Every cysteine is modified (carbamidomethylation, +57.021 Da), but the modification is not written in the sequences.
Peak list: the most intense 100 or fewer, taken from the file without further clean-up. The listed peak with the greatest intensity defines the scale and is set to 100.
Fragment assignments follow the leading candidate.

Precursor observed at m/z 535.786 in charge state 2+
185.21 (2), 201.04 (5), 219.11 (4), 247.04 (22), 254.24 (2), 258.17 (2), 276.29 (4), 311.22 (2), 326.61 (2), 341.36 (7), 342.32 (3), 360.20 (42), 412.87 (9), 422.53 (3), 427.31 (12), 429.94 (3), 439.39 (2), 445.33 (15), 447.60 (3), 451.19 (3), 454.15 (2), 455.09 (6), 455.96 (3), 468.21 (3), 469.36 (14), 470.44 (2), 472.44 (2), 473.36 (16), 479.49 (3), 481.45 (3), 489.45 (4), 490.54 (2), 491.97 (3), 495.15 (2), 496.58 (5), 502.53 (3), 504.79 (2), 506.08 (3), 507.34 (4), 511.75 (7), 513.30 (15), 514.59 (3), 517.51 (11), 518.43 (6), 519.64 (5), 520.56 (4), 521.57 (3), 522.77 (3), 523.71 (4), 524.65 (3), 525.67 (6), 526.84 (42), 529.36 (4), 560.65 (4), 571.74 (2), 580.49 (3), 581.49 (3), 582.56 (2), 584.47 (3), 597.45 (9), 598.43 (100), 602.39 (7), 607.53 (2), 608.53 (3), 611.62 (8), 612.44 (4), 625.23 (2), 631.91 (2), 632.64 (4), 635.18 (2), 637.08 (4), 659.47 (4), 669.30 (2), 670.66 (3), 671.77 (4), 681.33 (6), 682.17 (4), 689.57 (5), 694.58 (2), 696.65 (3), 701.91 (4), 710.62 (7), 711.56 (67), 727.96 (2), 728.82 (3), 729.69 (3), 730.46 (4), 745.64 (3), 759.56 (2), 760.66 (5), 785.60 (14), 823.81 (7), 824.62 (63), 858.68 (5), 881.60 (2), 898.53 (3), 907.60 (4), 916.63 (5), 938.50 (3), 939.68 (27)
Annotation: 254.24 y2, 341.36 y3, 469.36 y4, 598.43 y5, 711.56 y6, 824.62 y7, 412.87 y7^2, 939.68 y8, 247.04 b2, 360.20 b3, 473.36 b4, 602.39 b5, 730.46 b6, 916.63 b8, 584.47 b5-H2O, 898.53 b8-H2O, 445.33 a4, 526.84 p-H2O^2
Interpretation: MDLIEQSVK[Label:13C(6)15N(2)]
Estimated confidence: 0.99
Chemical formula: C39[13C]6H79N9[15N]2O16S; Share of listed intensity explained: 58%; Bonds covered: 8 of 8; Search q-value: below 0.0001; Species: Staphylococcus aureus; Observed mass: 1069.557 Da; Order taken from the database: none

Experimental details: Source organism: Staphylococcus aureus subsp. aureus str. Newman. Cleavage enzyme: trypsin. Fragmentation used: CID. Low-resolution MS/MS; allow 0.5 m/z on fragment masses.